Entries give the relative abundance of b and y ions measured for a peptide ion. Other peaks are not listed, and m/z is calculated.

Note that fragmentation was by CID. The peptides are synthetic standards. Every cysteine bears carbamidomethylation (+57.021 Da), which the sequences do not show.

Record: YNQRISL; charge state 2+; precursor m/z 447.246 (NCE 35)
<peaks>
762.389=100 b6
381.698=84 b6^2+
616.378=80 y5
675.357=66 b5
219.134=44 y2
278.114=34 b2
488.319=23 y4
730.421=17 y6
132.102=16 y1
562.273=16 b4
406.172=11 b3
332.218=9 y3
365.714=6 y6^2+
338.182=5 b5^2+
308.692=1 y5^2+
</peaks>

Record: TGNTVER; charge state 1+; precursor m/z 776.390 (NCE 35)
<peaks>
504.278=100 y4
618.321=83 y5
374.167=79 b4
473.235=62 b5
675.342=56 y6
602.278=54 b6
403.230=44 y3
273.119=35 b3
304.162=17 y2
</peaks>

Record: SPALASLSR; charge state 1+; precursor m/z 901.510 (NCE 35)
<peaks>
717.425=100 y7
440.250=64 b5
646.388=44 y6
533.304=33 y5
640.366=33 b7
527.282=29 b6
727.398=29 b8
369.213=26 b4
462.267=22 y4
814.478=13 y8
375.235=11 y3
256.129=8 b3
262.151=5 y2
</peaks>

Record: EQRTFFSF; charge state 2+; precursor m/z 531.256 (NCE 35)
<peaks>
448.717=100 b7^2+
253.118=72 y2
166.086=48 y1
896.426=35 b7
809.394=31 b6
400.187=20 y3
662.326=13 b5
515.257=12 b4
466.735=10 y7^2+
648.303=9 y5
414.210=7 b3
405.201=6 b6^2+
804.404=6 y6
547.255=5 y4
258.108=3 b2
402.706=3 y6^2+
331.666=1 b5^2+
932.462=1 y7
</peaks>

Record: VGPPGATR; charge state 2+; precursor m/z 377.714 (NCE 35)
<peaks>
299.669=100 y6^2+
501.278=10 y5
328.180=5 y7^2+
598.331=5 y6
655.352=3 y7
157.097=2 b2
254.150=2 b3
404.225=1 y4
</peaks>

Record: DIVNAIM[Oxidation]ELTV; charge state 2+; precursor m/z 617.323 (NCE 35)
<peaks>
608.296=100 y5
1015.513=36 b9
626.351=22 b6
906.460=16 y8
513.267=15 b5
219.134=10 y2
721.380=9 y6
328.187=8 b3
773.386=8 b7
1116.561=8 b10
229.118=7 b2
461.261=5 y4
902.429=5 b8
792.417=4 y7
442.230=3 b4
1005.529=2 y9
332.218=1 y3
</peaks>

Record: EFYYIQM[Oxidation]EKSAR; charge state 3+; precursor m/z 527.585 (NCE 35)
<peaks>
489.755=100 y8^2+
571.287=92 y9^2+
433.213=88 y7^2+
652.819=33 y10^2+
369.184=16 y6^2+
231.145=4 y4^2+
277.118=3 b2
333.188=1 y3
440.182=1 b3
461.283=1 y4
</peaks>

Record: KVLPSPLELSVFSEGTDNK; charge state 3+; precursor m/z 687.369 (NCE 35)
<peaks>
897.395=100 y8
763.927=81 b14^2+
655.890=66 b12^2+
582.355=57 b11^2+
750.326=56 y7
534.252=50 y5
663.294=39 y6
957.496=39 b18^2+
792.438=36 b15^2+
842.961=35 b16^2+
900.475=26 b17^2+
532.821=24 b10^2+
699.406=16 b13^2+
477.230=15 y4
489.305=12 b9^2+
996.463=12 y9
1163.703=12 b11
341.255=11 b3
376.183=11 y3
1064.635=10 b10
449.201=9 y8^2+
864.519=9 b8
966.502=9 y18^2+
261.156=8 y2
525.340=8 b5
916.967=8 y17^2+
1083.495=8 y10
498.735=7 y9^2+
768.383=7 y14^2+
432.763=6 b8^2+
598.793=6 y11^2+
622.392=6 b6
542.251=5 y10^2+
735.476=5 b7
860.425=5 y16^2+
977.603=5 b9
811.899=2 y15^2+
228.171=1 b2
1310.772=1 b12
</peaks>

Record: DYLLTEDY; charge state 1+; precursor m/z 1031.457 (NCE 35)
<peaks>
850.383=100 b7
735.356=55 b6
606.313=34 b5
505.266=33 b4
392.182=31 b3
640.282=28 y5
527.198=15 y4
753.367=15 y6
916.430=3 y7
426.151=1 y3
</peaks>

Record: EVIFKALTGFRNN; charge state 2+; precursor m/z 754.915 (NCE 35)
<peaks>
688.403=100 b6
892.464=79 y8
821.426=55 y7
708.342=53 y6
640.859=41 y11^2+
607.295=40 y5
1280.711=34 y11
690.393=29 y12^2+
584.317=25 y10^2+
1020.559=21 y9
631.866=18 b11^2+
801.487=12 b7
902.535=12 b8
229.118=11 b2
550.273=11 y4
489.271=10 b4
510.783=10 y9^2+
553.816=10 b10^2+
617.366=10 b5
1167.627=10 y10
342.202=8 b3
959.556=7 b9
451.771=5 b8^2+
403.205=4 y3
1106.625=4 b10
1262.726=4 b11
344.705=3 b6^2+
480.282=3 b9^2+
354.675=1 y6^2+
401.247=1 b7^2+
411.217=1 y7^2+
</peaks>

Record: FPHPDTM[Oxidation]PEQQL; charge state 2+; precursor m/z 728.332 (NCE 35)
<peaks>
662.785=100 b11^2+
842.350=58 b7
614.314=43 y5
1196.504=31 b10
1068.446=24 b9
598.756=19 b10^2+
654.798=11 y11^2+
695.315=7 b6
1074.477=6 y9
382.187=5 b3
260.160=4 y2
594.267=4 b5
388.219=3 y3
534.726=3 b9^2+
761.350=2 y6
862.398=2 y7
939.403=1 b8
</peaks>

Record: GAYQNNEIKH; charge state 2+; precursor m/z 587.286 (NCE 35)
<peaks>
523.257=100 y8^2+
754.384=56 y6
292.129=29 b3
890.400=27 b8
882.443=22 y7
509.751=18 b9^2+
640.341=18 y5
558.775=16 y9^2+
534.231=13 b5
1018.495=13 b9
441.725=11 y7^2+
526.298=11 y4
777.316=11 b7
284.172=9 y2
397.256=7 y3
420.188=4 b4
1045.506=4 y8
</peaks>